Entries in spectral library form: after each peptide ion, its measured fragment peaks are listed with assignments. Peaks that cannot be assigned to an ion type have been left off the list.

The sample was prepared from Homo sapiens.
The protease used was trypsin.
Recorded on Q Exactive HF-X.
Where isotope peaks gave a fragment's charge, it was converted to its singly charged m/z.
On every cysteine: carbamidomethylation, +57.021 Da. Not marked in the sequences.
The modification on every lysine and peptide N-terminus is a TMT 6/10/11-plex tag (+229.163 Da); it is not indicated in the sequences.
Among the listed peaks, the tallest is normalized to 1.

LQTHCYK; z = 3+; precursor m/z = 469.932
- 110.071; 0.82 "H immonium"
- 133.043; 0.13 "C(cam) immonium"
- 136.076; 0.33 "Y immonium"
- 230.170; 1.00 "tag ion"
- 343.254; 0.13 "b1"
- 376.275; 0.62 "y1"
- 539.339; 0.25 "y2"
- 544.366; 0.07 "a3"
- 554.350; 0.12 "b3-H2O"
- 572.361; 0.24 "b3"
- 699.370; 0.24 "y3"
Confidence: 98%